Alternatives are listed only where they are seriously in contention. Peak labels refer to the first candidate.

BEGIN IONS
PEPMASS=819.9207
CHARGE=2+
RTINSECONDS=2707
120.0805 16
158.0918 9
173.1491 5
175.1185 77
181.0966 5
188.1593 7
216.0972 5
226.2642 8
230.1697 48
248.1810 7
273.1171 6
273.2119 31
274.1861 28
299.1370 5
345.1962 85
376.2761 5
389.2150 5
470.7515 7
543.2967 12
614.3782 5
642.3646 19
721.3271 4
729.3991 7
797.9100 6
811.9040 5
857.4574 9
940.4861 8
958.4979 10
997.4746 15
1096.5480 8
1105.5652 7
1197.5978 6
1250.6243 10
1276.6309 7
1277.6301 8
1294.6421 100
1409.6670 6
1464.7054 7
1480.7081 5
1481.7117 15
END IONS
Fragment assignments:
imm. F 120.0805
y1-NH3 158.0918
y1 175.1185
internal SQ 216.0972
intact tag 230.1697
y2-NH3 273.1171
b1 345.1962
b3 543.2967
b4 642.3646
b5 729.3991
b6 857.4574
b7-H2O 940.4861
b7 958.4979
y8 997.4746
y9 1096.5480
b8 1105.5652
y10 1197.5978
y11-H2O 1276.6309
y11-NH3 1277.6301
y11 1294.6421
b11 1464.7054
Candidate sequences:
#1 [+229.1629]-DPTVSQTFMLDR - 0.99
PTMs: a TMT 6/10/11-plex tag on the N-terminus
Chemical formula: C68[13C]4H116N17[15N]O23S
Explained intensity: 73%
Backbone bonds with an ion: 9 of 11
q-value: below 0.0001
From protein: General transcription factor 3C polypeptide 4 (GTF3C4, Q9UKN8)
Neutral mass: 1637.827 Da
Residues the ladder does not order: M9-D11

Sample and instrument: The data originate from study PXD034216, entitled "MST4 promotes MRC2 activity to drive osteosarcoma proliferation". The sample is from Homo sapiens. The sample: strain: SaOS-2; material: osteosarcoma cells; tmt mix: MST4 overexpression and empty vector control, three replicates each. The digestion used trypsin. Measured on Orbitrap Fusion (HCD).